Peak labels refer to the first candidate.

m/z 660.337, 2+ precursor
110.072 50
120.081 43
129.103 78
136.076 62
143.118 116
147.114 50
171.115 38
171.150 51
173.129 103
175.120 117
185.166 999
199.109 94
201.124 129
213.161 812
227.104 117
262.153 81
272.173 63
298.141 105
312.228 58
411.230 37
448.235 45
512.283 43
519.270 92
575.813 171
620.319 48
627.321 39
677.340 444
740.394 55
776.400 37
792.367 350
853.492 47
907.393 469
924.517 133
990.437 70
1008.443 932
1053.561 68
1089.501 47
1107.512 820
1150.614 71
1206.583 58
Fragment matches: 175.120: y1 +R; 262.153: y2 +S; 448.235: y3 +W; 519.270: y4 +A; 620.319: y5 +T; 677.340: y6 +G; 792.367: y7 +D; 907.393: y8 +D; 1008.443: y9 +T; 1107.512: y10 +V; 1206.583: y11 +V; 213.161: b2 +LV; 312.228: b3 +V; 990.437: y9-H2O; 1089.501: y10-H2O; 185.166: a2; 173.129: VT-CO internal; 201.124: VT internal
Peptide candidates:
1. LVVTDDGTAWSR (99%)
Formula: C57H90N16O20; Theoretical neutral mass: 1318.6517 Da; Share of listed intensity explained: 78%; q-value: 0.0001; Source protein: MICOS complex subunit MIC12 (MIC12, P38341); Residues: 68-79; Protein's organism: Saccharomyces cerevisiae; Neutral mass: 1318.659 Da; Residues the ladder does not order: none

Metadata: Sample species: Saccharomyces cerevisiae. Sample conditions: material: mitochondria; genotype: fmp40 deletion; method: Orbitrap Exploris 480, DDA positive mode. Protein cleavage by trypsin. The method of fragmentation was HCD.